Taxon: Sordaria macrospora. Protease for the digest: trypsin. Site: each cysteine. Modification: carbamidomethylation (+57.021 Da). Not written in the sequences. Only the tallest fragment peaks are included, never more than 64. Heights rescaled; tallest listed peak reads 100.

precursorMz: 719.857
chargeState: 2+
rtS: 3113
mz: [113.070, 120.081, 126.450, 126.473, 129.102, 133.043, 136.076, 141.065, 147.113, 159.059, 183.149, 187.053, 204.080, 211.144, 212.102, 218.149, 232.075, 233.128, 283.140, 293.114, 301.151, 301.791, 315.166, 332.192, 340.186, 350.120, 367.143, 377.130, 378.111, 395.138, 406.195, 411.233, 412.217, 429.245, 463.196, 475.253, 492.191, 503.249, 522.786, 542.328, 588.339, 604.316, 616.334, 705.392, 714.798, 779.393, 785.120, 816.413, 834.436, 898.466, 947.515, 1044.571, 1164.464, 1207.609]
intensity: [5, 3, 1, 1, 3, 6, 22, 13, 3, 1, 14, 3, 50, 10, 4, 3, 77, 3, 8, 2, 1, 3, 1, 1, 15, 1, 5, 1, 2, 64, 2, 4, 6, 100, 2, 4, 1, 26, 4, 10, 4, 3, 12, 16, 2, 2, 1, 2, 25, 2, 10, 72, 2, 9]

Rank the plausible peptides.
CAYPIEYIPNAK (confidence 99%)

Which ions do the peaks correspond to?
147.113 is y1 | 218.149 is y2 | 332.192 is y3 | 429.245 is y4 | 542.328 is y5 | 705.392 is y6 | 834.436 is y7 | 947.515 is y8 | 1044.571 is y9 | 522.786 is y9^2+ | 604.316 is y10^2+ | 232.075 is b2 | 395.138 is b3 | 492.191 is b4 | 129.102 is y1-H2O | 315.166 is y3-NH3 | 411.233 is y4-H2O | 412.217 is y4-NH3 | 377.130 is b3-H2O | 133.043 is a1 | 204.080 is a2 | 367.143 is a3 | 183.149 is int(PI-CO) | 211.144 is int(PI) | 212.102 is int(PN) | 283.140 is int(PNA) | 293.114 is int(EY) | 340.186 is int(PIE) | 406.195 is int(IEY) | 503.249 is int(YPIE) | 616.334 is int(PIEYI) | 136.076 is immonium Y

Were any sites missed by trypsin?
Missed sites: 0.